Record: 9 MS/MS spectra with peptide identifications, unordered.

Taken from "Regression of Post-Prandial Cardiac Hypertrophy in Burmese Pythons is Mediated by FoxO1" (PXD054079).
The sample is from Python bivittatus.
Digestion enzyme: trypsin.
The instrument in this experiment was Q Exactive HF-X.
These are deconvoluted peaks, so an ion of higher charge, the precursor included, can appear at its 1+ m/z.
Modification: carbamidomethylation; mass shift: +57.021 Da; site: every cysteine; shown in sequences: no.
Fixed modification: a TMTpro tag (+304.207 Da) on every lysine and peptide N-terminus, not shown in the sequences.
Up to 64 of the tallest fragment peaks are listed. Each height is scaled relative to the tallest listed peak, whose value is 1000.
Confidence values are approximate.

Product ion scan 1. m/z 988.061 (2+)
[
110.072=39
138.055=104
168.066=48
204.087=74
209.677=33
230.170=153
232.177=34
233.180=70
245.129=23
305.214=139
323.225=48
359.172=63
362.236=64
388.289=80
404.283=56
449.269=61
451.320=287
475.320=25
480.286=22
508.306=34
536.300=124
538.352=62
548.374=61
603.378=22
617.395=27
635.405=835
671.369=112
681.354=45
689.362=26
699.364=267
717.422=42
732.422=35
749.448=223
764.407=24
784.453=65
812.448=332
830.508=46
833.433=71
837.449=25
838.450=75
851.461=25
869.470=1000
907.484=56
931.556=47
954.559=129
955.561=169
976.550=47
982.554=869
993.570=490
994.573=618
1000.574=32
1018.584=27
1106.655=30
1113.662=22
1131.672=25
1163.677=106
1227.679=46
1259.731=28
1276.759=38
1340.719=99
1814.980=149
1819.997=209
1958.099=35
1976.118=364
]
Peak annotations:
245.129 → internal-PF
305.214 → intact tag
359.172 → internal-PFN
362.236 → b1
449.269 → b2
451.320 → y1
508.306 → a3
536.300 → b3
538.352 → y2
617.395 → y3-18
635.405 → y3
671.369 → a4
681.354 → b4-18
699.364 → b4
732.422 → y4-17
749.448 → y4
784.453 → a5
812.448 → b5
851.461 → b6-18
869.470 → b6
954.559 → a7
976.550 → y6-17
982.554 → b7
993.570 → y6
1106.655 → y7
1163.677 → y8
1259.731 → y9-17
1276.759 → y9
1340.719 → b10
Possible sequences:
  GSSYLGIPFNPSK 99%
Modifications: only the fixed ones
Explained intensity: 66%
From protein: Geranylgeranyl transferase type-1 subunit beta (PGGT1B, A0A9F2KU38)
Neutral mass: 1974.107 Da

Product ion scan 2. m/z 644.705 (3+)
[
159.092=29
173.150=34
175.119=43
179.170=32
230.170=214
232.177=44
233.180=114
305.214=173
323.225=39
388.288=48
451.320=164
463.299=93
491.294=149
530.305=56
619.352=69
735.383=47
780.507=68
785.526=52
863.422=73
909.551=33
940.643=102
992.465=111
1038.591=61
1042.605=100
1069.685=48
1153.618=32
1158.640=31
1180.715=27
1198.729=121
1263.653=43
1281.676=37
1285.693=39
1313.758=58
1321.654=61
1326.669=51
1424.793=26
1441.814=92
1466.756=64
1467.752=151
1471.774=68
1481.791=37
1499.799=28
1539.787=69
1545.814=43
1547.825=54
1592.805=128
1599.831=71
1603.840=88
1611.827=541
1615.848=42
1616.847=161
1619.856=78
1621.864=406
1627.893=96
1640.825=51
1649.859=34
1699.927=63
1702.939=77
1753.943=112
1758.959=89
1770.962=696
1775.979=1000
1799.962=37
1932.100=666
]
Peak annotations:
159.092 → immonium W
305.214 → intact tag
451.320 → y1
463.299 → a1
491.294 → b1
619.352 → b2
863.422 → b4
940.643 → y3
992.465 → b5
1069.685 → y4
1180.715 → y5-18
1198.729 → y5
1313.758 → y6
1424.793 → y7-17
1441.814 → y7
1481.791 → b7
1932.100 → precursor
Possible sequences:
  WQDEEGKK 99%
Modifications: only the fixed ones
Explained intensity: 27%
From protein: Large ribosomal subunit protein uL3 (RPL3, A0A9F2QTE8)
Neutral mass: 1931.093 Da

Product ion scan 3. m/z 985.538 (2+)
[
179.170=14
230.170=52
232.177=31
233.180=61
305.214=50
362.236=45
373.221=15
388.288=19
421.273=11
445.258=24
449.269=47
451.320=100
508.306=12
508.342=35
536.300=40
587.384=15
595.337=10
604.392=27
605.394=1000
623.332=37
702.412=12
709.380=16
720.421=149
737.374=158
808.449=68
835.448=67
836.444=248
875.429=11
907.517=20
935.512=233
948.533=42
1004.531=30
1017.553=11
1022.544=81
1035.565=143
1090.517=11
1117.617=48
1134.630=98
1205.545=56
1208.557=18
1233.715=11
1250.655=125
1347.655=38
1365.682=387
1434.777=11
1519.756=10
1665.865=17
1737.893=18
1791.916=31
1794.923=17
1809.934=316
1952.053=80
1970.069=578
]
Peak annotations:
305.214 → intact tag
362.236 → b1
421.273 → a2
449.269 → b2
451.320 → y1
508.306 → a3
508.342 → y2
536.300 → b3
587.384 → y3-18
595.337 → a4
605.394 → y3
623.332 → b4
702.412 → y4-18
709.380 → y11-17(2+)
720.421 → y4
737.374 → b5
808.449 → a6
835.448 → y5
836.444 → b6
907.517 → a7
935.512 → b7
948.533 → y6
1004.531 → b8-18
1017.553 → y7-18
1022.544 → b8
1035.565 → y7
1117.617 → b9-18
1134.630 → y8
1250.655 → b10
1365.682 → b11
1434.777 → y11
1519.756 → b13
1970.069 → precursor
Possible sequences:
  GSSSNVVSLDDPGK 99%
Modifications: only the fixed ones
Explained intensity: 82%
From protein: Transferrin receptor protein 1 (TFRC, A0A9F2WJE5)
Neutral mass: 1969.061 Da

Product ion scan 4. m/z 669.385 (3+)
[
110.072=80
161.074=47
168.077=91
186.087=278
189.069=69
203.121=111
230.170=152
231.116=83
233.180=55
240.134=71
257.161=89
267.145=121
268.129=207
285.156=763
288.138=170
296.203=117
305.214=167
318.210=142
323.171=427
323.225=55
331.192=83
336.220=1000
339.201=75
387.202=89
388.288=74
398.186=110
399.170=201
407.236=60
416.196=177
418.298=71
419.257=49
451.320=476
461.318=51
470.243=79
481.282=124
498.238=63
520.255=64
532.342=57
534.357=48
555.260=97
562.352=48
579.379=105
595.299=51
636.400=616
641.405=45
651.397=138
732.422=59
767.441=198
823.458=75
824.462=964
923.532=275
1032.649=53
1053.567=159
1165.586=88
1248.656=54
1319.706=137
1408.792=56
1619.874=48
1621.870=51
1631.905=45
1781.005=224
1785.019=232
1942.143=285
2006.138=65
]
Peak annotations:
305.214 → intact tag
418.298 → b1
451.320 → y1
534.357 → y2-64
732.422 → b4
1408.792 → b7
2006.138 → precursor
Possible sequences:
  LAQDKEDM(ox)K 90%
Modifications: oxidation on M8
Explained intensity: 9%
From protein: Golgin subfamily A member 2 (GOLGA2, A0A9F2R2V6)
Neutral mass: 2005.133 Da

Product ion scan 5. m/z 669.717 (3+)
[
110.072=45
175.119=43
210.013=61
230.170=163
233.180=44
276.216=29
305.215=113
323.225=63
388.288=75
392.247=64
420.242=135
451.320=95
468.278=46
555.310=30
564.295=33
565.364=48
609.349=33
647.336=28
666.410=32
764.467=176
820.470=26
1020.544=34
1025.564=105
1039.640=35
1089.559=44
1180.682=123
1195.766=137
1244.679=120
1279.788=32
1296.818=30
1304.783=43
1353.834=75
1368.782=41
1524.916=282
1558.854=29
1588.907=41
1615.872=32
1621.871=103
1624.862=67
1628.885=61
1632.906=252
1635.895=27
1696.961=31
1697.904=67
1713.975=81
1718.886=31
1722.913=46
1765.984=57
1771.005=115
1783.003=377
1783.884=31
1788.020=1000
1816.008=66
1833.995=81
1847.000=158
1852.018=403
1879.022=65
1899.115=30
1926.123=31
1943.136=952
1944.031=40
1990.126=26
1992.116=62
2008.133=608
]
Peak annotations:
305.215 → intact tag
392.247 → a1
420.242 → b1
451.320 → y1
564.295 → b3
565.364 → y2
647.336 → b4-64
666.410 → y3
1180.682 → b6-64
1195.766 → y5
1244.679 → b6
1279.788 → y6-17
1296.818 → y6
Possible sequences:
  DGSM(ox)TKPTNK 90%
Modifications: oxidation on M4
Explained intensity: 13%
From protein: Host cell factor 1 (HCFC1, A0A9F2KUU1)
Neutral mass: 2006.129 Da

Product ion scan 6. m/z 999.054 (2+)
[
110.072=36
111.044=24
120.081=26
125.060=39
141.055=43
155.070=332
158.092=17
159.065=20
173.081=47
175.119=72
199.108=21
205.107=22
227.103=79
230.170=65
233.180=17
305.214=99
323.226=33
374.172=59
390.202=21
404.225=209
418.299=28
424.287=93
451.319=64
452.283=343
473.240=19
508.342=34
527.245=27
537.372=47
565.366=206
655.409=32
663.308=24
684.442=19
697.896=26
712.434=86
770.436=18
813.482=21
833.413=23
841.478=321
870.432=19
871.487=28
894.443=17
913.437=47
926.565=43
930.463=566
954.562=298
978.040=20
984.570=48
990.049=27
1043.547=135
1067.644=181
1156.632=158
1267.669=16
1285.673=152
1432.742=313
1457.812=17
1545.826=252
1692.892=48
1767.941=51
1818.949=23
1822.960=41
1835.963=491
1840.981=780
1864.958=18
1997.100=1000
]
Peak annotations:
120.081 → immonium F
158.092 → y1-17
175.119 → y1
305.214 → intact tag
390.202 → internal-IFE
404.225 → y3
424.287 → a1
452.283 → b1
527.245 → internal-PGLSGD
537.372 → a2
565.366 → b2
663.308 → y6
684.442 → a3
712.434 → b3
813.482 → a4
833.413 → y8
841.478 → b4
913.437 → y9-17
926.565 → a5
930.463 → y9
954.562 → b5
990.049 → precursor-18(2+)
1043.547 → y10
1067.644 → b6
1156.632 → y11
1267.669 → y12-18
1285.673 → y12
1432.742 → y13
1545.826 → y14
1997.100 → precursor
Possible sequences:
  FIFEIIPGLSGDQTR 99%
Modifications: only the fixed ones
Explained intensity: 65%
From protein: Rho GTPase-activating protein 25-like (LOC103056863, A0A9F2NW44)
Neutral mass: 1996.093 Da

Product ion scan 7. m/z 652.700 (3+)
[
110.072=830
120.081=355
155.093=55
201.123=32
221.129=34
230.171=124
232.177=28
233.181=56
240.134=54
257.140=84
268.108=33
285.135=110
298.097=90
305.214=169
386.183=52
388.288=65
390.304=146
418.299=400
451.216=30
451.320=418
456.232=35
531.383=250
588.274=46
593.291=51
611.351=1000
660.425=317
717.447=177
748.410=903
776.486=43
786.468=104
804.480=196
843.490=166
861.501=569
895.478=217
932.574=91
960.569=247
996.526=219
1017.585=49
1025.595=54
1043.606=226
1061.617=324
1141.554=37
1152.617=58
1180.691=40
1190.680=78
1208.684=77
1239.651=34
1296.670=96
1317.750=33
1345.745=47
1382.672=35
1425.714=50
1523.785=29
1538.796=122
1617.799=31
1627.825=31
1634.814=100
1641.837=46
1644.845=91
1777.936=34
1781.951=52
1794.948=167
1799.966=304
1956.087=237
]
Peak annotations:
110.072 → immonium H
120.081 → immonium F
201.123 → internal-VT
257.140 → internal-FH-28
285.135 → internal-FH
298.097 → internal-HC
305.214 → intact tag
386.183 → internal-TFH
390.304 → a1
418.299 → b1
451.320 → y1
531.383 → b2
611.351 → y2
660.425 → b3
717.447 → b4
748.410 → y3
776.486 → a5
786.468 → b5-18
804.480 → b5
843.490 → b6-18
861.501 → b6
895.478 → y4
932.574 → a7
960.569 → b7
996.526 → y5
1043.606 → b8-18
1061.617 → b8
1152.617 → y7
1180.691 → a9
1190.680 → b9-18
1208.684 → b9
1239.651 → y8
1296.670 → y9
1317.750 → a10
1345.745 → b10
1425.714 → y10
1538.796 → y11
1956.087 → precursor
Possible sequences:
  ILEGSGVTFHCK 99%
Modifications: only the fixed ones
Explained intensity: 84%
From protein: Titin (TTN, A0A9F5I8Y1)
Neutral mass: 1955.078 Da

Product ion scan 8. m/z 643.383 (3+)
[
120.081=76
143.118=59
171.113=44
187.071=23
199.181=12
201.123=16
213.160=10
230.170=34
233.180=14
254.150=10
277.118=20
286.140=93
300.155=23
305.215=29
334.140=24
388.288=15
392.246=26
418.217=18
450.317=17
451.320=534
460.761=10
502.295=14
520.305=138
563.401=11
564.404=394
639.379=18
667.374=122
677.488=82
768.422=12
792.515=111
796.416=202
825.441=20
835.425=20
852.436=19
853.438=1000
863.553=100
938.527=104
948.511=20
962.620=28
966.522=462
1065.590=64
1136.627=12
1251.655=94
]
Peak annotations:
120.081 → immonium F
143.118 → internal-GI-28
171.113 → internal-GI
187.071 → internal-EG
213.160 → internal-IV
277.118 → internal-FE
286.140 → internal-VAD
300.155 → internal-EGI
305.215 → intact tag
334.140 → internal-FEG
392.246 → b1
451.320 → y1
502.295 → b2-18
520.305 → b2
564.404 → y2
639.379 → a3
667.374 → b3
677.488 → y3
768.422 → a4
792.515 → y4
796.416 → b4
825.441 → a5
835.425 → b5-18
853.438 → b5
863.553 → y5
938.527 → a6
948.511 → b6-18
962.620 → y6
966.522 → b6
1065.590 → b7
1136.627 → b8
1251.655 → b9
Possible sequences:
  SQFEGIVADLIK 99%
Modifications: only the fixed ones
Explained intensity: 96%
From protein: Stress-70 protein, mitochondrial (HSPA9, A0A9F2RE77)
Neutral mass: 1927.127 Da

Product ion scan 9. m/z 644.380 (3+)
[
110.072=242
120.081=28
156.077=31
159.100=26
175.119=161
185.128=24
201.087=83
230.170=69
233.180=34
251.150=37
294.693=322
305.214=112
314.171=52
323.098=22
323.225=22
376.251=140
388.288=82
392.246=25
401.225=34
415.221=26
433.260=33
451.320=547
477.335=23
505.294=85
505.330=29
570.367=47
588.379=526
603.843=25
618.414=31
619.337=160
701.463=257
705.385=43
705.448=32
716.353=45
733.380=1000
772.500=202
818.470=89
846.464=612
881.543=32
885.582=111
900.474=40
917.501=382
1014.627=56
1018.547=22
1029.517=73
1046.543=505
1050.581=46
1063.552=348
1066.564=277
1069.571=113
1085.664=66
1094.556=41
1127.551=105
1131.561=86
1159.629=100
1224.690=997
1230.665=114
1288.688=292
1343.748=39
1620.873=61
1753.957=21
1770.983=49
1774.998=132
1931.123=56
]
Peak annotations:
110.072 → immonium H
185.128 → internal-LA
201.087 → internal-AE
251.150 → internal-LH
294.693 → y2(2+)
305.214 → intact tag
314.171 → internal-LAE
376.251 → b1
451.320 → y1
505.294 → b2
570.367 → y2-18
588.379 → y2
619.337 → b3
701.463 → y3
705.385 → a4
716.353 → b4-17
733.380 → b4
772.500 → y4
818.470 → a5
846.464 → b5
885.582 → y5
900.474 → b6-17
917.501 → b6
1014.627 → y6
1018.547 → a7
1029.517 → b7-17
1046.543 → b7
1085.664 → y7
1159.629 → b8
1230.665 → b9
1343.748 → b10
1931.123 → precursor
Possible sequences:
  AENNLAELALHK 99%
Modifications: only the fixed ones
Explained intensity: 65%
From protein: Bifunctional coenzyme A synthase (COASY, A0A9F2NB41)
Neutral mass: 1930.118 Da